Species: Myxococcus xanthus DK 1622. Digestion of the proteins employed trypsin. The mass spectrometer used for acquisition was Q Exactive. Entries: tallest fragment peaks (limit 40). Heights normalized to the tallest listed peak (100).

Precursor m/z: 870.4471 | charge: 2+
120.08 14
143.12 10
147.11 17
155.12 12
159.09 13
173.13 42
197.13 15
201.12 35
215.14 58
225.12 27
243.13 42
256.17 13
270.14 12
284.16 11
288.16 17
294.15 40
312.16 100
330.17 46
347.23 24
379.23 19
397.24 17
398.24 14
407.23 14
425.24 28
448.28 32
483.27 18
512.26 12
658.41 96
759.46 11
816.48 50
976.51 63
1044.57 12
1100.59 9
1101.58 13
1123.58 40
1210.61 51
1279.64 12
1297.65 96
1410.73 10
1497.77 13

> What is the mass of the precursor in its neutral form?
The calculation (m/z − 1.00728) × 2 returns 1738.880 Da.

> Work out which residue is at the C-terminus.
Lysine (K).

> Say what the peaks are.
y1 +K = 147.11 | y3 +SL = 347.23 | y4 +T = 448.28 | y6 +PL = 658.41 | y7 +T = 759.46 | y8 +G = 816.48 | y9 +C[+57.0215] = 976.51 | y10 +F = 1123.58 | y11 +S = 1210.61 | y12 +S = 1297.65 | y13 +I = 1410.73 | y14 +S = 1497.77 | b2 +EL = 243.13 | b3 +S = 330.17 | y12-H2O = 1279.64 | b2-H2O = 225.12 | b3-H2O = 312.16 | b4-H2O = 425.24 | a2 = 215.14 | internal LS-CO = 173.13 | internal LS = 201.12 | internal SIS-H2O = 270.14 | internal SIS = 288.16 | Imm-F = 120.08

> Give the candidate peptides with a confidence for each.
ELSISSFC[+57.0215]GTPLTSLK (confidence 99%)

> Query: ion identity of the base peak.
The ion at m/z 312.16 is b3-H2O, corresponding to the first 3 residues (ELS), charge 1+ after loss of water.

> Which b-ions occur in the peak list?
b2 and b3.